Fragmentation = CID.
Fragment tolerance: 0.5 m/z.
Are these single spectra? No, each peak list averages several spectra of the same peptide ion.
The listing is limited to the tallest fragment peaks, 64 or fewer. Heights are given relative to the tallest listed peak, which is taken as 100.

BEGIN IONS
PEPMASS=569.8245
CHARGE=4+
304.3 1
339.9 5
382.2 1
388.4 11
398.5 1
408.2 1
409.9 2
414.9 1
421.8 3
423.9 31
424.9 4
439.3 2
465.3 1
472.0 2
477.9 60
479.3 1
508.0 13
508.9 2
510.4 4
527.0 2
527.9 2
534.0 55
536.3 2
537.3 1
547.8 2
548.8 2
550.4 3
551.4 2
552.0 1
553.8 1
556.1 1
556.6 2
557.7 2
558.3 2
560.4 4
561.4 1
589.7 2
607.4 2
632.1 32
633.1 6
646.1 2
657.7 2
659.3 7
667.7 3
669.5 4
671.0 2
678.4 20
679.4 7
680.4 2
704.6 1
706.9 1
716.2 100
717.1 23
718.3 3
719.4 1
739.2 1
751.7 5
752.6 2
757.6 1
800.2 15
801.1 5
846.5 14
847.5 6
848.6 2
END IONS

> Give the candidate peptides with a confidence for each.
KPAAAAPAPAPAPAPAPAKPKEEK
Match probability: 99%

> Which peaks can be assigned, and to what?
y14^2	716.2
y14^3	477.9
y16^3	534.0
y12^2	632.1
b10^2	423.9
b8	678.4
y16^2	800.2
b10	846.5
b12^2	508.0
b9^2	388.4
b8 M+1	679.4
b10 M+1	847.5
b8^2	339.9
b6	510.4

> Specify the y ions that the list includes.
y12, y14 and y16.

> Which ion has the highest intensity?
Ion y14^2 is the peak at m/z 716.2: the last 14 residues (PAPAPAPAKPKEEK), charge 2+.

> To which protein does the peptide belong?
Myosin light chain 1/3, skeletal muscle isoform (Myl1, P02600), residues 9 to 32.